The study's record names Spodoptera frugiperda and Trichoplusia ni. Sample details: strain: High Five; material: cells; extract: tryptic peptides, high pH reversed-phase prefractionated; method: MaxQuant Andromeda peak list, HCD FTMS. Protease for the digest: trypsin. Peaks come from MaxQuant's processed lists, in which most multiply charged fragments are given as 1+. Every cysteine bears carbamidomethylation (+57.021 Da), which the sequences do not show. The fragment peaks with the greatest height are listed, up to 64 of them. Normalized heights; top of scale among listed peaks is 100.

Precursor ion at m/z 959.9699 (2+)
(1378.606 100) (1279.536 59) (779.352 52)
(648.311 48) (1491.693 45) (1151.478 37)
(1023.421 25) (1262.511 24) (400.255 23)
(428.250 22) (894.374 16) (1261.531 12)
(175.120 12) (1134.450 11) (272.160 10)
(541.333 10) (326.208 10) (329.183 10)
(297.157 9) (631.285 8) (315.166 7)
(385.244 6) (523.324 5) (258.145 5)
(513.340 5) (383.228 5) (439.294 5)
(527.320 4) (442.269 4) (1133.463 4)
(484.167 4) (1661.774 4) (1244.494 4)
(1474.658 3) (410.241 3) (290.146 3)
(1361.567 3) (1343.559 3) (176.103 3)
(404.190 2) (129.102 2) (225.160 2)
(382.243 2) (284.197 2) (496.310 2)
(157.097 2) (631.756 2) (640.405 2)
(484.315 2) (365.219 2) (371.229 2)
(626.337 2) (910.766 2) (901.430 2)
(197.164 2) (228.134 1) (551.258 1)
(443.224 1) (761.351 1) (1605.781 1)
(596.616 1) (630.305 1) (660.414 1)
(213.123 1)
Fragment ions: 129.102 [a2]; 157.097 [b2]; 175.120 [y1]; 228.134 [int. VQ]; 258.145 [b3]; 272.160 [int. TGL]; 284.197 [int. GLI]; 290.146 [y2]; 297.157 [b4-H2O]; 315.166 [b4]; 371.229 [int. VTGL]; 385.244 [int. TGLI]; 400.255 [a5]; 404.190 [y3]; 410.241 [b5-H2O]; 428.250 [b5]; 513.340 [a6]; 523.324 [b6-H2O]; 541.333 [b6]; 551.258 [y4]; 630.305 [y5-H2O]; 631.285 [y5-NH3]; 631.756 [y10-NH3++]; 640.405 [b7]; 648.311 [y5]; 779.352 [y6]; 894.374 [y7]; 1023.421 [y8]; 1133.463 [y9-H2O]; 1134.450 [y9-NH3]; 1151.478 [y9]; 1261.531 [y10-H2O]; 1262.511 [y10-NH3]; 1279.536 [y10]; 1361.567 [y11-NH3]; 1378.606 [y11]; 1474.658 [y12-NH3]; 1491.693 [y12]
Peptide: GVTGLIVQQEDMPFNDR - confident, 99%
Formula: C82H131N23O28S
Calculated monoisotopic mass: 1917.9255 Da
Error: -0.1 ppm
Precursor neutral mass: 1917.925 Da